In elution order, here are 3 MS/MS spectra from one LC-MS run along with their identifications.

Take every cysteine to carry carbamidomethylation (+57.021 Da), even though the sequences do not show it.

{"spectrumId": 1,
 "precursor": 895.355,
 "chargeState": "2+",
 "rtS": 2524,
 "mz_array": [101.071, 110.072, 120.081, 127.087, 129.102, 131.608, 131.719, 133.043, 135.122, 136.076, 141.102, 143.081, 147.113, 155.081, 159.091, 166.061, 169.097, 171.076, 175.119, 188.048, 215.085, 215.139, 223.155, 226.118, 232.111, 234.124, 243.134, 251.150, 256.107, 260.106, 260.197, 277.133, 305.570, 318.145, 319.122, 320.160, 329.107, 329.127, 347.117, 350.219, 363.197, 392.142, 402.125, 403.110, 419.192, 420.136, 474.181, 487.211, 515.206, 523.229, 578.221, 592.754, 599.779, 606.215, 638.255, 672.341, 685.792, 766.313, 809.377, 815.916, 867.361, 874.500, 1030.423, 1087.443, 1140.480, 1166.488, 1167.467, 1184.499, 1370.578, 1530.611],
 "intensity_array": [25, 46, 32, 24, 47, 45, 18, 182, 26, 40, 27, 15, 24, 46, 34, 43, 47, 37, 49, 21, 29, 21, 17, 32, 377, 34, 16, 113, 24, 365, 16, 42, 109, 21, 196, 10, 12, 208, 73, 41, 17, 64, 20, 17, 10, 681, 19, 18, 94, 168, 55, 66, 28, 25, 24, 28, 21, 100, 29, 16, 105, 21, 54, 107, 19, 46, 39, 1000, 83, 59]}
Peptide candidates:
- CVCWPGYTGADCSTR (99%)
Explained peaks: 127.087 = int. PG-CO | 133.043 = a1 | 136.076 = immonium Y | 155.081 = int. PG | 159.091 = immonium W | 175.119 = y1 | 232.111 = a2 | 260.106 = b2 | 318.145 = int. PGY | 319.122 = int. CW-CO | 347.117 = int. CW | 363.197 = y3 | 392.142 = a3 | 402.125 = b3-H2O | 419.192 = int. PGYT | 420.136 = b3 | 523.229 = y4 | 578.221 = a4 | 592.754 = y11++ | 606.215 = b4 | 638.255 = y5 | 685.792 = y12++ | 766.313 = y7 | 867.361 = y8 | 1030.423 = y9 | 1087.443 = y10 | 1166.488 = y11-H2O | 1167.467 = y11-NH3 | 1184.499 = y11 | 1370.578 = y12 | 1530.611 = y13

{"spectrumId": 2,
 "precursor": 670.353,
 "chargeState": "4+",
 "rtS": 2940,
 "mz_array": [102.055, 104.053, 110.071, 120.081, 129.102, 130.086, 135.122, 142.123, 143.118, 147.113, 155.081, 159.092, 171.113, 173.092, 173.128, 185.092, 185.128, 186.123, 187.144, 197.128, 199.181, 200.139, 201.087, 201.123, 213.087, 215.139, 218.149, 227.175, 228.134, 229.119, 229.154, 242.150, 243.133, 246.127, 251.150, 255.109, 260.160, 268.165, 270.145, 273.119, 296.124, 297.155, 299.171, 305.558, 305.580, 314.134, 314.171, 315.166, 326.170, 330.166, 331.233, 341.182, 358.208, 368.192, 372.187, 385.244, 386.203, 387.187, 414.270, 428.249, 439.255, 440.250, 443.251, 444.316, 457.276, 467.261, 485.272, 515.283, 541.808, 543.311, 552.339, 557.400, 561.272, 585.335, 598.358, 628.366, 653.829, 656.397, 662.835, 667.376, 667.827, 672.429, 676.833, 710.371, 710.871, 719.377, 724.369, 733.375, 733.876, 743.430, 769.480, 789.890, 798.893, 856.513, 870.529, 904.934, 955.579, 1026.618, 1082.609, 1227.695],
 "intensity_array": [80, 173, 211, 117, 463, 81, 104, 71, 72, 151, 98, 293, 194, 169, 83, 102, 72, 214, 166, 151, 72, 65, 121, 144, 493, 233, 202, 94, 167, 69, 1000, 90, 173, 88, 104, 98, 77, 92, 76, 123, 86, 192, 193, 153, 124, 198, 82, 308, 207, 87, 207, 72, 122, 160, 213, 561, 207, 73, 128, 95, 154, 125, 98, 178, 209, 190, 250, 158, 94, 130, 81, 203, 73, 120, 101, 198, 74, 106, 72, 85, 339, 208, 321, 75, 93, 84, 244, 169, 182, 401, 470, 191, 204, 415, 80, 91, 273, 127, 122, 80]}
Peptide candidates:
- EAWDKDKTQIHIMPDTPDIILAK (99%)
Explained peaks: 102.055 = a1 | 104.053 = immonium M | 110.071 = immonium H | 129.102 = y1-H2O | 130.086 = y1-NH3 | 147.113 = y1 | 159.092 = immonium W | 173.092 = a2 | 200.139 = y2-H2O | 201.087 = b2 | 201.123 = y2-NH3 | 218.149 = y2 | 296.124 = int. PDT-H2O | 314.134 = int. PDT | 326.170 = int. PDI | 331.233 = y3 | 358.208 = int. KTQ | 385.244 = y7++ | 439.255 = int. PDII | 444.316 = y4 | 541.808 = y10++ | 552.339 = int. PDIIL | 557.400 = y5 | 667.827 = b11-H2O++ | 672.429 = y6 | 676.833 = b11++ | 724.369 = b12-H2O++ | 733.375 = b12++ | 733.876 = b12++ M+1 | 769.480 = y7 | 789.890 = b13-H2O++ | 798.893 = b13++ | 870.529 = y8 | 904.934 = b15++ | 1082.609 = y10

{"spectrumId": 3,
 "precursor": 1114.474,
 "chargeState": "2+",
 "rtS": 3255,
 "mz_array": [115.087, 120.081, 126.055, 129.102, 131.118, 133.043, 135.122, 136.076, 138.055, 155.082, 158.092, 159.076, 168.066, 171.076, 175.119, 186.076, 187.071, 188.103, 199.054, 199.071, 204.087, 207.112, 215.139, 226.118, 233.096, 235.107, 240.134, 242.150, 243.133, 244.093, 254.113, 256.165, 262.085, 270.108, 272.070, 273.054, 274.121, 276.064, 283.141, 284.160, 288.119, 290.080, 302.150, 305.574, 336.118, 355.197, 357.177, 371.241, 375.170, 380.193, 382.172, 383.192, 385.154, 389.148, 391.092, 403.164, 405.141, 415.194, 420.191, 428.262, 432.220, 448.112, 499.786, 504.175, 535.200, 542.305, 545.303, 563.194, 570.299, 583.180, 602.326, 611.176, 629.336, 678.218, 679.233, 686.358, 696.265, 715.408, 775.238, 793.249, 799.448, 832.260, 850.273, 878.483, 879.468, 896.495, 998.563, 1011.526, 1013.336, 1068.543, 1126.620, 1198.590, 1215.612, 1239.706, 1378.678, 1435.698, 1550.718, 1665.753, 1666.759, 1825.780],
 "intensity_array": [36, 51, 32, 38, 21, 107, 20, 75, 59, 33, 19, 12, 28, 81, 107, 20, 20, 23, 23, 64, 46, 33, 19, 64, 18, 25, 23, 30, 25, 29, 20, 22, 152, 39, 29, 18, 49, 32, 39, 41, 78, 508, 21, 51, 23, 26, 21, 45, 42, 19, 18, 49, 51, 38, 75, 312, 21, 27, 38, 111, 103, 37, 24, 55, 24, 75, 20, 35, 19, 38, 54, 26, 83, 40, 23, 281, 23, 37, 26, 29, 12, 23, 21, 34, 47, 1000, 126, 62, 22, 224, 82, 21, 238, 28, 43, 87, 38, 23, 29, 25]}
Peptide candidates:
- CELCDDGYFGDPLGSNGPVR (99%)
Explained peaks: 120.081 = immonium F | 133.043 = a1 | 136.076 = immonium Y | 155.082 = int. GP | 158.092 = y1-NH3 | 175.119 = y1 | 215.139 = int. EL-CO | 243.133 = int. EL | 262.085 = a2 | 270.108 = int. GDP | 272.070 = b2-H2O | 274.121 = int. LC | 276.064 = int. CD | 290.080 = b2 | 336.118 = int. DGY | 355.197 = int. PLGS | 371.241 = y3 | 375.170 = a3 | 383.192 = int. GDPL | 385.154 = b3-H2O | 389.148 = int. LCD | 391.092 = int. CDD | 403.164 = b3 | 428.262 = y4 | 448.112 = int. CDDG | 504.175 = int. LCDD | 535.200 = a4 | 542.305 = y5 | 563.194 = b4 | 629.336 = y6 | 678.218 = b5 | 686.358 = y7 | 775.238 = b6-H2O | 793.249 = b6 | 799.448 = y8 | 832.260 = b7-H2O | 850.273 = b7 | 878.483 = y9-H2O | 879.468 = y9-NH3 | 896.495 = y9 | 1011.526 = y10 | 1013.336 = b8 | 1068.543 = y11 | 1198.590 = y12-NH3 | 1215.612 = y12 | 1378.678 = y13 | 1435.698 = y14 | 1550.718 = y15 | 1665.753 = y16 | 1666.759 = y16 M+1 | 1825.780 = y17

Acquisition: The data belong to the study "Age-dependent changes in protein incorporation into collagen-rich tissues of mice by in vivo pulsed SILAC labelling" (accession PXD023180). In terms of species, the sample is from Mus musculus. Sample conditions: treatment: pulsed SILAC heavy lysine diet. The proteins underwent trypsin digestion. Fragmentation | HCD.